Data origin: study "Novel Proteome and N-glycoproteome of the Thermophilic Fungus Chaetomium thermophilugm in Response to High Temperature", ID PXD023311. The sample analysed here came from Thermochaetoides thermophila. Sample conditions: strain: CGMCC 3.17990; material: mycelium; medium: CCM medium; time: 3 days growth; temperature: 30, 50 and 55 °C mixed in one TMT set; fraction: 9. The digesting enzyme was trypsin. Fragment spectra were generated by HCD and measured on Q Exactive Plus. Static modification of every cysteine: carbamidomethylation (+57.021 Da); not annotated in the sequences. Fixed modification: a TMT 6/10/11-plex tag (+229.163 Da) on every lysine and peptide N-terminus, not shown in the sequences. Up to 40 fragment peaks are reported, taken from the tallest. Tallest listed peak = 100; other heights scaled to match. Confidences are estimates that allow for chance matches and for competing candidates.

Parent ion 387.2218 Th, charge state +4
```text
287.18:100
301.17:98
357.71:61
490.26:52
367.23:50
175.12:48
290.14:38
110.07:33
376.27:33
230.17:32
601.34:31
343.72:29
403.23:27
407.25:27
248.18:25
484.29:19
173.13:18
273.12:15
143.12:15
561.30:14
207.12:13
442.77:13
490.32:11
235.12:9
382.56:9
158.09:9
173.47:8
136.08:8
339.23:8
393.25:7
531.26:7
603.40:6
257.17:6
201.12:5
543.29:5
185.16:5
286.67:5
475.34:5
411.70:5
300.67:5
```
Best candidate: HPHLVATASLDR 0.99
Mods: only the fixed ones | Molecular formula: C65[13C]4H113N20[15N]O19 | Theoretical neutral mass: 1544.8626 Da | Matched intensity: 68% | Bonds covered: 10 of 11 | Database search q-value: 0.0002 | Protein match: DNA damage-binding protein CMR1 (CTHT_0049270, G0SB86) | Residues: 347-358 | Organism: Chaetomium thermophilum | Order not shown by the fragments: P2-H3
Peak identities:
175.12 → y1
290.14 → y2
403.23 → y3
490.26 → y4
561.30 → y5
367.23 → b1
601.34 → b3
301.17 → b3++
357.71 → b4++
407.25 → b5++
442.77 → b6++
158.09 → y1-NH3
273.12 → y2-NH3
543.29 → y5-H2O
484.29 → b7-H2O++
339.23 → a1
173.13 → int(SL-CO)
201.12 → int(SL)
207.12 → int(PH-CO)
235.12 → int(PH)
110.07 → imm. H
230.17 → tag ion